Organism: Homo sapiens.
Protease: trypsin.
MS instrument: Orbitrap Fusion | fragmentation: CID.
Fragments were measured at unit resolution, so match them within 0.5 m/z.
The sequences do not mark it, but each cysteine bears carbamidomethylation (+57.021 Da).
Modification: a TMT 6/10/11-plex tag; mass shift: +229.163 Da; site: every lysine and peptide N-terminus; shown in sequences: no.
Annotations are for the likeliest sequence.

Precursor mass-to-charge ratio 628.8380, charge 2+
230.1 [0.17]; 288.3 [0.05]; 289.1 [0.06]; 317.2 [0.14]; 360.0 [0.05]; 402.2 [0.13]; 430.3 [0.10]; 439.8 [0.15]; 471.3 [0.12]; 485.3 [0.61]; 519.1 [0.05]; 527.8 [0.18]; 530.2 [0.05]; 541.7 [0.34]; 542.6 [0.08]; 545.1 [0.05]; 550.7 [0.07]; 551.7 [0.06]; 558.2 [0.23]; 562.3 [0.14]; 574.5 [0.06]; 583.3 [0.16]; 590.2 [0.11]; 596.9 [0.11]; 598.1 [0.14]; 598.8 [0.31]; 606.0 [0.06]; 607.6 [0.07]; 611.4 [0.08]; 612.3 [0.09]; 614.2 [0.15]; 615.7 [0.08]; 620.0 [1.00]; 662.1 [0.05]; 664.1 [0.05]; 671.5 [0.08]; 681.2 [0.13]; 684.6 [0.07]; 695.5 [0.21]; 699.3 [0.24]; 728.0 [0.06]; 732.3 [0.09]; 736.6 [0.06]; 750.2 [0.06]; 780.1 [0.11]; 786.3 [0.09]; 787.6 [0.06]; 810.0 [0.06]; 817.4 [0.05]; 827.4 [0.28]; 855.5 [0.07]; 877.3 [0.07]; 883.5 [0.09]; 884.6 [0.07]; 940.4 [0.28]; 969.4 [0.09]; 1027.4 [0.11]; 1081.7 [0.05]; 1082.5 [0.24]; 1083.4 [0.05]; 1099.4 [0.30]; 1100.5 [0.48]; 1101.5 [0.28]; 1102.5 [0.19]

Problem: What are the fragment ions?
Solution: 288.3 is y2+, 562.3 is y4+, 699.3 is y5+, 827.4 is y6+, 940.4 is y7+, 317.2 is b1+, 430.3 is b2+, 558.2 is b3+, 695.5 is b4+, 855.5 is b5+, 969.4 is b6+, 485.3 is b6++, 1082.5 is b7+, 541.7 is b7++, 545.1 is y4-NH3+, 289.1 is a1+, 530.2 is a3+, 402.2 is y3+ or a2+, 620.0 is precursor-H2O++, 1083.4 is b7+ isotope

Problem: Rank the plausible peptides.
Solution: SIQHCNIR (0.99)

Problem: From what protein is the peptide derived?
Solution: Fibrillin-1 (FBN1, P35555), residues 115 to 122.